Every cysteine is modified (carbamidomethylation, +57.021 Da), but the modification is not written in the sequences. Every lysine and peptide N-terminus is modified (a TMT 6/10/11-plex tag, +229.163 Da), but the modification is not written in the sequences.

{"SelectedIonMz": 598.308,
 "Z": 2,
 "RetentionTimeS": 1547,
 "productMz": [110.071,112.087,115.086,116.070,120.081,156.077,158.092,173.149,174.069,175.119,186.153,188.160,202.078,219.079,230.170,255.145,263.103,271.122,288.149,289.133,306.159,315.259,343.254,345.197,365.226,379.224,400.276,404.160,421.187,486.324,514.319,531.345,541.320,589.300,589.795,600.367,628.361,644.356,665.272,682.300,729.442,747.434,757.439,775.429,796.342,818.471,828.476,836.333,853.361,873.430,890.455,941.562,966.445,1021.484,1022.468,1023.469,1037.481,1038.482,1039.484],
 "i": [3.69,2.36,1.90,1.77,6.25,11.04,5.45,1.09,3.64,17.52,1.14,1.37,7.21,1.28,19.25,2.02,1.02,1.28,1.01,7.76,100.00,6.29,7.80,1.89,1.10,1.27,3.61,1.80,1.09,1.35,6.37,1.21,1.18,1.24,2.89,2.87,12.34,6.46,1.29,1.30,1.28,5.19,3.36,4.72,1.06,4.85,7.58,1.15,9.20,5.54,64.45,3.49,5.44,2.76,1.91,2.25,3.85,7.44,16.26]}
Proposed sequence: LGNNFDMR
How sure: 0.99
Also possible: nothing close
Elemental formula: C48[13C]4H83N14[15N]O15S; Intensity explained: 73%; Bond coverage: 7 of 7; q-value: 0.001; Measured neutral mass: 1194.601 Da
Annotation: 175.119 (y1) | 306.159 (y2) | 421.187 (y3) | 682.300 (y5) | 796.342 (y6) | 853.361 (y7) | 343.254 (b1) | 400.276 (b2) | 514.319 (b3) | 628.361 (b4) | 775.429 (b5) | 890.455 (b6) | 158.092 (y1-NH3) | 288.149 (y2-H2O) | 289.133 (y2-NH3) | 404.160 (y3-NH3) | 665.272 (y5-NH3) | 836.333 (y7-NH3) | 873.430 (b6-NH3) | 315.259 (a1) | 486.324 (a3) | 600.367 (a4) | 747.434 (a5) | 589.300 (parent-H2O^2) | 589.795 (parent-NH3^2) | 263.103 (int. FD) | 112.087 (immonium R-NH3) | 120.081 (immonium F) | 230.170 (whole tag)

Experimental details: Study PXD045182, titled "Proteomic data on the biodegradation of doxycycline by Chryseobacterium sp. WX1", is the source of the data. The sample was sourced from Chryseobacterium sp. P567. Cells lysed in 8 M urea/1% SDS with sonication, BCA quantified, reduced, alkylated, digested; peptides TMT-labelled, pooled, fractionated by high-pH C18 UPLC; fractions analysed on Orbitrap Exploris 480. Experimental condition: strain: WX1; material: cells; time: 24 h; medium: doxycycline degradation medium. Peptides were generated by digestion with trypsin. How were the spectra acquired? On Orbitrap Exploris 480, using HCD.